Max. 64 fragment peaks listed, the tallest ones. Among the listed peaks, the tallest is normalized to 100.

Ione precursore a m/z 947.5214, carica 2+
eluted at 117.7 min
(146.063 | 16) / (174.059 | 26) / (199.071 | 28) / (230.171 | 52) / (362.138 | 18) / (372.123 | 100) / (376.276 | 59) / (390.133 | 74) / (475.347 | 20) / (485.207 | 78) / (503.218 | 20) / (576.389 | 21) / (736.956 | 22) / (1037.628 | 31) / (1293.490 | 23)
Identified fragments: 376.276 is y1, 475.347 is y2, 576.389 is y3, 174.059 is b1, 390.133 is b3, 503.218 is b4, 372.123 is b3-H2O, 485.207 is b4-H2O, 146.063 is a1, 362.138 is a3, 230.171 is tag ion
Call: (+42.01)-MDTLILEPSLYTVK(+229.16) (confidence 90%)
PTMs: acetylation on the N-terminus and a TMT 6/10/11-plex tag on K14; Theoretical neutral mass: 1893.0372 Da; Explained intensity: 82%; Bond coverage: 6 of 13; Source protein: Coatomer subunit zeta (copz1, Q9IB48); Position in protein: 1-14; Measured neutral mass: 1893.028 Da

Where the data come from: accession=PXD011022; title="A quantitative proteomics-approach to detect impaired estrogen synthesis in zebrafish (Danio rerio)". Derived from Danio rerio. The sample: material: testis; time: 21 days exposure. Digested with trypsin. Run on Q Exactive.